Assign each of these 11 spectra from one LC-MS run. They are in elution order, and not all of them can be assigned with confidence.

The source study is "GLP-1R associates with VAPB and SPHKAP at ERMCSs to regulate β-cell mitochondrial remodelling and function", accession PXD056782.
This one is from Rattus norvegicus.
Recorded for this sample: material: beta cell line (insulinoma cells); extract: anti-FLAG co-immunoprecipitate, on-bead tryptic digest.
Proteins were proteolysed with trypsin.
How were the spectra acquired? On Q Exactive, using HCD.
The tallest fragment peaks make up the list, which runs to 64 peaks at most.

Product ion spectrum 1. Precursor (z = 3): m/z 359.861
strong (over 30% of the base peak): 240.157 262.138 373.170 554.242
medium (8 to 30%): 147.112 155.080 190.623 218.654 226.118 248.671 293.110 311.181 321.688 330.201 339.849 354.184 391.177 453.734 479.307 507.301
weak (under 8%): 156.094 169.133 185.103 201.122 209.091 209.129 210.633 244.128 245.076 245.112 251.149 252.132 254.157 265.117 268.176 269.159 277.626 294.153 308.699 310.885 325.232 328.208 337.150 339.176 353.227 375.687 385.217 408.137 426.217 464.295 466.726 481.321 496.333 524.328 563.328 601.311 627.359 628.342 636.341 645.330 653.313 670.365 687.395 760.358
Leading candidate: [Carbamyl]-KRPVYEDK 0.85
Cleavages seen: 7 of 7; Observed mass: 1076.561 Da; Residues the ladder does not order: none
Annotation: 147.112 = y1, 156.094 = b2-NH3^2, 244.128 = y2-H2O, 245.076 = int. ED, 245.112 = y2-NH3, 254.157 = b4-NH3^2, 262.138 = y2, 265.117 = int. YE-CO, 277.626 = y4^2, 293.110 = int. YE, 311.181 = b2-NH3, 328.208 = b2, 353.227 = int. RPV, 354.184 = p-NH3^3, 373.170 = y3-H2O, 375.687 = y6^2, 391.177 = y3, 408.137 = int. YED, 453.734 = y7^2, 496.333 = a4, 507.301 = b4-NH3, 524.328 = b4, 554.242 = y4, 653.313 = y5, 670.365 = b5-NH3, 687.395 = b5

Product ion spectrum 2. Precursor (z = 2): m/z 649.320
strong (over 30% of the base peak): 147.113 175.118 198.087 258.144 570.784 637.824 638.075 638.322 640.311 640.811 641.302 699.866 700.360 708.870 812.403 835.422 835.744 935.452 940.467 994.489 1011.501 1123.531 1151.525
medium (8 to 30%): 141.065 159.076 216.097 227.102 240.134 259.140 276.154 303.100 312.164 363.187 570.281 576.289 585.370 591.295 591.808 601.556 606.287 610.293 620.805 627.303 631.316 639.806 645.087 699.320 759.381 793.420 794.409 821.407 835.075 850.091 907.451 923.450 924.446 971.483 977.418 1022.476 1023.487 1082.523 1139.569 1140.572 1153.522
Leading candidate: unidentified
Observed mass: 1296.625 Da

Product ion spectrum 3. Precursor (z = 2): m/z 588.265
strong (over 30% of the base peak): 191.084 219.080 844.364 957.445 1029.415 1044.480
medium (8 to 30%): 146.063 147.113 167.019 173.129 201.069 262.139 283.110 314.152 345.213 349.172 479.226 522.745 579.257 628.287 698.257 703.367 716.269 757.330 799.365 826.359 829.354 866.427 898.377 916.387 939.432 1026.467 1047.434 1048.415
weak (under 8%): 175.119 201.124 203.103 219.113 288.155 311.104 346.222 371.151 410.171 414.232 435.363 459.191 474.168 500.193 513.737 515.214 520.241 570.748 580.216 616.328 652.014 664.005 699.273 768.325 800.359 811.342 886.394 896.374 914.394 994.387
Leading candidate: MSISEGTVSDK with a sodium ion in place of a proton (+21.982 Da) (unlocalised) 0.90
Observed mass: 1174.515 Da
Annotation: 147.113 = y1, 173.129 = int. SI-CO, 191.084 = a2, 201.069 = b2-H2O, 201.124 = int. SI, 219.080 = b2, 262.139 = y2, 288.155 = int. SIS, 314.152 = b3-H2O, 349.172 = y3, 479.226 = y9^2, 513.737 = y10-H2O^2, 522.745 = y10^2, 579.257 = p-H2O^2, 757.330 = y7, 826.359 = y8-H2O, 844.364 = y8, 886.394 = a9, 896.374 = b9-H2O, 914.394 = b9, 939.432 = y9-H2O, 957.445 = y9, 1026.467 = y10-H2O, 1029.415 = b10, 1044.480 = y10

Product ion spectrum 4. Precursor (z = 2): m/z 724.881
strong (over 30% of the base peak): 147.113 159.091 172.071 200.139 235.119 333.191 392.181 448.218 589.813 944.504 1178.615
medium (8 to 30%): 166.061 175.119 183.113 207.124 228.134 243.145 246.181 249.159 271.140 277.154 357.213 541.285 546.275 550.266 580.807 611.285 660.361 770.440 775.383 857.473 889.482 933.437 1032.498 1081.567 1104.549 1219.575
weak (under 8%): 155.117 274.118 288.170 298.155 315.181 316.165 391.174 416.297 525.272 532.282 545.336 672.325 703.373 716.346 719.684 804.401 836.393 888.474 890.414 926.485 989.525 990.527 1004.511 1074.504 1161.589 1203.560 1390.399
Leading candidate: [Carbamyl]-GAVPHSSPNLAEVK 0.85
Cleavages seen: 9 of 13; Observed mass: 1447.747 Da; Residues the ladder does not order: G1-A2, P8-N9, L10-E12
Annotation: 147.113 = y1, 172.071 = b2, 243.145 = a3, 246.181 = y2, 271.140 = b3, 357.213 = y3-H2O, 532.282 = y10-H2O^2, 541.285 = y10^2, 580.807 = y11-H2O^2, 589.813 = y11^2, 770.440 = y7, 857.473 = y8, 890.414 = b9, 926.485 = y9-H2O, 944.504 = y9, 1081.567 = y10, 1161.589 = y11-NH3, 1178.615 = y11

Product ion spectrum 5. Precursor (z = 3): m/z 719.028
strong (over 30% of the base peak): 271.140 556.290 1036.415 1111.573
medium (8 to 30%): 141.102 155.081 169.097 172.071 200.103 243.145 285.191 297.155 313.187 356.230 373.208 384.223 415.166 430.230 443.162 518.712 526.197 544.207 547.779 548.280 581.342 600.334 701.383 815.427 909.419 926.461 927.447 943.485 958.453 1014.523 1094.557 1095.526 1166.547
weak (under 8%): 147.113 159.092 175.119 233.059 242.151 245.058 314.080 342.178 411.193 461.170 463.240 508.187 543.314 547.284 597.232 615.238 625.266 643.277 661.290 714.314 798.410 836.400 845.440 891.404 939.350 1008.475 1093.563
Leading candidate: GHHGPAERTPSEIQFHQVK 0.25 or QLAALACGLFVESEGVDFER via the M+1 peak 0.10
More than one sequence is compatible with the scan.
Observed mass: 2154.062 Da
Annotation for the leading candidate: 147.113 = y1, 356.230 = y3-H2O

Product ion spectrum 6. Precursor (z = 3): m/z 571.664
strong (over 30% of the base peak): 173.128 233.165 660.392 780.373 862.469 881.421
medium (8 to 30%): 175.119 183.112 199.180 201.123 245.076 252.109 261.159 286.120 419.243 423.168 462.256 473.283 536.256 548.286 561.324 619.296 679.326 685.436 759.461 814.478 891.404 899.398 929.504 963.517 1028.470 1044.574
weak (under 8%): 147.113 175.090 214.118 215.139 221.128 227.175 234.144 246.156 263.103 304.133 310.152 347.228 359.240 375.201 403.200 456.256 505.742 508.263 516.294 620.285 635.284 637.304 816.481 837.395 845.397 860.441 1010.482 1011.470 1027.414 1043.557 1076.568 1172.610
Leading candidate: LILSLEGGYNLHALAK via the M+1 peak 0.45
Observed mass: 1711.970 Da (M+1 peak)
Annotation: 147.113 = y1, 199.180 = a2, 201.123 = y2-NH3, 227.175 = b2, 929.504 = y8, 1043.557 = y10, 1172.610 = y11

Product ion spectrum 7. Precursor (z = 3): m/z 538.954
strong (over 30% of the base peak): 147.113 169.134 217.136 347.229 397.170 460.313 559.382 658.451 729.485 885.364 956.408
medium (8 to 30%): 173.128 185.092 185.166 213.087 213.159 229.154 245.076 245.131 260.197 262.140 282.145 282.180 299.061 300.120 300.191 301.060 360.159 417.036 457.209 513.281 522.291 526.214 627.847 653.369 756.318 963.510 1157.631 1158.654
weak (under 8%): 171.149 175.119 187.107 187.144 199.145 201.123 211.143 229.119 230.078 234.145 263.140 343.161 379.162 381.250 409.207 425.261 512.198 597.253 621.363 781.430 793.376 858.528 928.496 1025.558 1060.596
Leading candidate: LMDPPSDEAVVLSIK via the M+1 peak 0.99
Cleavages seen: 12 of 14; Observed mass: 1613.840 Da (M+1 peak); Residues the ladder does not order: L1-M2, S6-D7
Annotation: 147.113 = y1, 171.149 = int. VV-CO, 173.128 = int. LS-CO, 185.092 = int. PS, 185.166 = int. VL-CO, 199.145 = int. VV, 201.123 = int. LS, 213.087 = int. DP, 213.159 = int. VL, 217.136 = a2, 245.076 = int. DE, 245.131 = b2, 260.197 = y2, 282.145 = int. PPS, 282.180 = int. VLS-H2O, 300.120 = int. PSD, 300.191 = int. VLS, 347.229 = y3, 360.159 = b3, 397.170 = int. DPPS, 457.209 = b4, 460.313 = y4, 526.214 = int. PPSDE, 559.382 = y5, 597.253 = int. PPSDEA, 627.847 = y12^2, 658.451 = y6, 729.485 = y7, 756.318 = b7, 858.528 = y8, 885.364 = b8, 956.408 = b9, 1060.596 = y10, 1157.631 = y11

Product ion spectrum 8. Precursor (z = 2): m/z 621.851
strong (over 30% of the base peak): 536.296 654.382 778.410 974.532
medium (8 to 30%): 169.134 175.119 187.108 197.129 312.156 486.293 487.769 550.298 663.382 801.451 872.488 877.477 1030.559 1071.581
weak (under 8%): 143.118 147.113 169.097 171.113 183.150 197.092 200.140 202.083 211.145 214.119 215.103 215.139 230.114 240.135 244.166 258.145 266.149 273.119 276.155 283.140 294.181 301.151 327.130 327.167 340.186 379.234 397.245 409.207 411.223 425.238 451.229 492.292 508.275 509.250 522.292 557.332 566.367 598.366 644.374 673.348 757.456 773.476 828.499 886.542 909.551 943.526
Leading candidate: AVPPVDIVFER via the M+1 peak 0.99
Cleavages seen: 8 of 10; Observed mass: 1241.687 Da (M+1 peak); Residues the ladder does not order: A1-V2, F9-E10
Annotation: 143.118 = a2, 169.134 = int. VP-CO, 171.113 = b2, 175.119 = y1, 187.108 = int. VD-CO, 197.129 = int. VP, 215.103 = int. VD, 294.181 = int. VPP, 312.156 = int. PVD, 409.207 = int. PPVD, 425.238 = int. PVDI, 451.229 = y3, 487.769 = y8^2, 522.292 = int. PPVDI, 536.296 = y9^2, 550.298 = y4, 663.382 = y5, 778.410 = y6, 877.477 = y7, 974.532 = y8, 1071.581 = y9

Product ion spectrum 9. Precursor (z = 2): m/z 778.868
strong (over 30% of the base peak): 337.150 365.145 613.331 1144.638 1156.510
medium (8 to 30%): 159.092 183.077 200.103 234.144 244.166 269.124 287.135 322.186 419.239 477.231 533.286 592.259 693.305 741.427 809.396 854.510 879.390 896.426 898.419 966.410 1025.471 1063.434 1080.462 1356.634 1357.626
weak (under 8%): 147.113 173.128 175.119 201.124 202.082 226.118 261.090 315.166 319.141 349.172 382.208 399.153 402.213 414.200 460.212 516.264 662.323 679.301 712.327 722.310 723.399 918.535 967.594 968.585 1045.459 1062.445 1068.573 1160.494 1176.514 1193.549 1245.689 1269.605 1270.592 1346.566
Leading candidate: AQSIMESFENPFR via the M+1 peak 0.99
Cleavages seen: 11 of 12; Observed mass: 1555.721 Da (M+1 peak); Residues the ladder does not order: A1-Q2
Annotation: 175.119 = y1, 183.077 = b2-NH3, 200.103 = b2, 269.124 = b3-H2O, 287.135 = b3, 322.186 = y2, 382.208 = b4-H2O, 402.213 = y3-NH3, 419.239 = y3, 516.264 = y4-NH3, 533.286 = y4, 662.323 = y5, 809.396 = y6, 879.390 = y7-NH3, 896.426 = y7, 1025.471 = y8, 1156.510 = y9, 1269.605 = y10, 1356.634 = y11, 1357.626 = y11 iso1

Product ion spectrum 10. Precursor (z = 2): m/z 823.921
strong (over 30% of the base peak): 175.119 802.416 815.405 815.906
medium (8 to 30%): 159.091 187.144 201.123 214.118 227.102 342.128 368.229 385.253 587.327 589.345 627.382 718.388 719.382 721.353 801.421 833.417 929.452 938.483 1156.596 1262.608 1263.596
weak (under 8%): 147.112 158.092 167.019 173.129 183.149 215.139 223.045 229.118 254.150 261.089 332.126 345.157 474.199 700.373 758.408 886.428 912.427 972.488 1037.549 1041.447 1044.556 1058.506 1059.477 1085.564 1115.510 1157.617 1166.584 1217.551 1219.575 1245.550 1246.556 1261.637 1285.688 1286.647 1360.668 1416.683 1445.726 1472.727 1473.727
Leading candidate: [Carbamyl]-AVMEALRDEGFPIR 0.85
Cleavages seen: 9 of 13; Observed mass: 1645.827 Da; Residues the ladder does not order: A1-V2, A5-R7, P12-I13
Annotation: 158.092 = y1-NH3, 175.119 = y1, 214.118 = b2, 261.089 = int. ME, 332.126 = int. MEA, 345.157 = b3, 368.229 = y3-NH3, 385.253 = y3, 474.199 = b4, 587.327 = y10^2, 589.345 = y5, 700.373 = y6-H2O, 718.388 = y6, 815.405 = p-NH3^2, 815.906 = p-NH3^2 iso1, 833.417 = y7, 912.427 = b8-NH3, 929.452 = b8, 972.488 = y8-NH3, 1041.447 = b9-NH3, 1058.506 = b9, 1085.564 = y9-NH3, 1115.510 = b10, 1156.596 = y10-NH3, 1245.550 = b11-NH3, 1246.556 = b11-NH3 iso1, 1262.608 = b11, 1416.683 = y12-NH3, 1472.727 = b13, 1473.727 = b13 iso1

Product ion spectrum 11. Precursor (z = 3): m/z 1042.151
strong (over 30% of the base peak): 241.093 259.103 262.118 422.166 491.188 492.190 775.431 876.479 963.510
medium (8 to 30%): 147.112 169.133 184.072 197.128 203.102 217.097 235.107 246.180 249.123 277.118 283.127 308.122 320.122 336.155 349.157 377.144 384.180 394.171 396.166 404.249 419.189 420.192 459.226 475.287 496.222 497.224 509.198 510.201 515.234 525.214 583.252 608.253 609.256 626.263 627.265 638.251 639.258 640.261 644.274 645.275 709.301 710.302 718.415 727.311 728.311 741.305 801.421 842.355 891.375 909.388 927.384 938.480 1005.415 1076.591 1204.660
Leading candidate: FNVGEDCPVFDGLFEFCQLSTGGSVASAVK via the M+1 peak 0.85
Cleavages seen: 11 of 29; Observed mass: 3123.431 Da (M+1 peak); Residues the ladder does not order: F1-N2, V3-C17, G23-V25, S27-A28
Annotation: 147.112 = y1, 246.180 = y2, 262.118 = b2, 320.122 = int. FDG, 404.249 = y4, 419.189 = int. VFDG, 459.226 = int. PVFD, 475.287 = y5, 644.274 = b6-H2O, 645.275 = b6-H2O iso1, 718.415 = y8, 775.431 = y9, 876.479 = y10, 963.510 = y11, 1076.591 = y12, 1204.660 = y13